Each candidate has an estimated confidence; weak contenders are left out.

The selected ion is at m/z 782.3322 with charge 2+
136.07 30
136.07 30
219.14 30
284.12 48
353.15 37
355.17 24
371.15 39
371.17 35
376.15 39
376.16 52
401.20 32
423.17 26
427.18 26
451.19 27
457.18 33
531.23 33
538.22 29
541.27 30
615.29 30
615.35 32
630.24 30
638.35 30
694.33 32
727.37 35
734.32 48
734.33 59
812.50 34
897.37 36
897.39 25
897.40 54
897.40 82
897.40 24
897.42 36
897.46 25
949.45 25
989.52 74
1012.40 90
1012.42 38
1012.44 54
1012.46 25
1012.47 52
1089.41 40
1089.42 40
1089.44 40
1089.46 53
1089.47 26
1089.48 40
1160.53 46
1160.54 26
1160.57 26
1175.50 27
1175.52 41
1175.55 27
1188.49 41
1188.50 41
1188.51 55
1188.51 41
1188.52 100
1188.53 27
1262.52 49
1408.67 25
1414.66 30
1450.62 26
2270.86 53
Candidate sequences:
- (+42.01)-ASTSYDYCRVPME: 99%
Modified residues: acetylation on the N-terminus
Elemental formula: C66H98N16O24S2
Theoretical neutral mass: 1562.6381 Da
Explained intensity: 20%
Source protein: Bone marrow stromal antigen 2 (BST2, Q10589)
Protein positions: 2-14
Organism: Homo sapiens
Observed mass: 1562.650 Da
Order taken from the database: S2-T3, C8-R9, P11-E13
Peaks accounted for:
y3 +PME 376.15
y6 +CRV 734.33
y7 +Y 897.40
y8 +D 1012.42
y9 +Y 1175.50
y10 +S 1262.52
y12 +ST 1450.62
b9 1089.42
b10 +V 1188.50
b3-H2O 284.12
b4-H2O 371.15
imm Y 136.07

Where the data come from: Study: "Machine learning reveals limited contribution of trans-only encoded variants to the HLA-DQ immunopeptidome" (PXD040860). The sample material stems from Homo sapiens. Conditions of this sample: run type: fraction series; strain: IHW09063; material: HLA-homozygous B lymphoblastoid cells; medium: RPMI with 15% fetal bovine serum and sodium pyruvate; extract: HLA-DQ-bound peptides (SPVL3 antibody affinity eluate); fraction: RP-HPLC fraction 22. The peptides went into the measurement without being digested by a protease. MS/MS acquired on TripleTOF 5600.